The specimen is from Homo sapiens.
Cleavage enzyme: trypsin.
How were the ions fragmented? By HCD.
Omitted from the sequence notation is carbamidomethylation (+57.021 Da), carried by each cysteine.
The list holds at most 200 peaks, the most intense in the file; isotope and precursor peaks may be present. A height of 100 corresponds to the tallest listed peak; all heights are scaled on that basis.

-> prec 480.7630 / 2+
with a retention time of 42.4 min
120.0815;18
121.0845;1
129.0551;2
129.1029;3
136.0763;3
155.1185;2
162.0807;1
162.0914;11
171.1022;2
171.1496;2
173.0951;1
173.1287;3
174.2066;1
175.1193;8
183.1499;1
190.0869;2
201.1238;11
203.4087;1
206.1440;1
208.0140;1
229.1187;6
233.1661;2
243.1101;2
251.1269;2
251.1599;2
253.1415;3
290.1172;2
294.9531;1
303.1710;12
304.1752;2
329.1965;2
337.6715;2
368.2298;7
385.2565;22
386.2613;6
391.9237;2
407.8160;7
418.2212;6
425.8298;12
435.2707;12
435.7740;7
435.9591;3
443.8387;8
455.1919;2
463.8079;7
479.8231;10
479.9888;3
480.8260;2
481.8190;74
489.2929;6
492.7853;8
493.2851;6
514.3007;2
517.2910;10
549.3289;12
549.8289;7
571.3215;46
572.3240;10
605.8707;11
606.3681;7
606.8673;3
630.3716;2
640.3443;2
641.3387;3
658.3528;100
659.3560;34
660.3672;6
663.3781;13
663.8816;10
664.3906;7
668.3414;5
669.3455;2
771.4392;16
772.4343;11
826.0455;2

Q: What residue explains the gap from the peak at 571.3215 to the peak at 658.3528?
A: For a gap of 87.0313, the match is serine (S), with residue mass 87.0320.

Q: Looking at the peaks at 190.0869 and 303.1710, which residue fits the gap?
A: The match is leucine or isoleucine (L/I): gap 113.0841, residue mass 113.0841.

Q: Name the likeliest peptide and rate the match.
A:
* (ac)-FLSGEPLR - 99%

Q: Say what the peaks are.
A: imm. F at 120.08, imm. F isotope at 121.08, a1 at 162.09, int LS-CO at 173.13, y1 at 175.12, b1 at 190.09, int LS at 201.12, b2 at 303.17, b2 isotope at 304.18, y3-NH3 at 368.23, y3 at 385.26, y3 isotope at 386.26, y4 at 514.30, y5 at 571.32, y5 isotope at 572.32, y6-H2O at 640.34, y6 at 658.35, y6 isotope at 659.36, y7 at 771.44

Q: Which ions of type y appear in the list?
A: y1, y3, y4, y5, y6 and y7.

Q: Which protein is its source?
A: Ankyrin repeat domain-containing protein 55 (ANKRD55, Q3KP44), residues 575 to 582.